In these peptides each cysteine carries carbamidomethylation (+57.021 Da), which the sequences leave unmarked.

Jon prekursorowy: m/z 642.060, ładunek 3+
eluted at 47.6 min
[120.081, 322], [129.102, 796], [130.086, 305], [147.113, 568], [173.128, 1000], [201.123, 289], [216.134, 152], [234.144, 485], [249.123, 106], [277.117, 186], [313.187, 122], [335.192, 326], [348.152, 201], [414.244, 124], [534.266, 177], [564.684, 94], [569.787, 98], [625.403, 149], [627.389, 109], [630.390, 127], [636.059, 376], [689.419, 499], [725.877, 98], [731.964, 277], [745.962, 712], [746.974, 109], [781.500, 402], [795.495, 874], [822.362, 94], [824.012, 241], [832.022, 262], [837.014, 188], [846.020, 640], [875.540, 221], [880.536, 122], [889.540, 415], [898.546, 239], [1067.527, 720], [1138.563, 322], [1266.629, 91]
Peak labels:
ion	m/z
y1 +K	147.113
y2 +S	234.144
y3 +T	335.192
b8^2	414.244
b13^2	689.419
b14^2 +L	745.962
b15^2 +V	795.495
b16^2 +T	846.020
b17^2 +S	889.540
y1-H2O	129.102
y1-NH3	130.086
y2-H2O	216.134
y13-H2O^2	746.974
b16-H2O^2	837.014
b17-H2O^2	880.536
precursor-H2O^3	636.059
internal-VT-CO	173.128
internal-VT	201.123
Putative peptide: GSGIVTRRPLVLQLVTSK
Reliability: 90%
PTMs: none | Calculated monoisotopic mass: 1923.1629 Da | Intensity explained: 63% | Bond coverage: 6 of 17 | Observed mass: 1923.158 Da | Order not fixed by the main ion series: G1-R8, P9-Q13

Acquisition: Species in the dataset: Homo sapiens and Mus musculus. The proteins underwent trypsin digestion. The spectra were recorded with HCD fragmentation.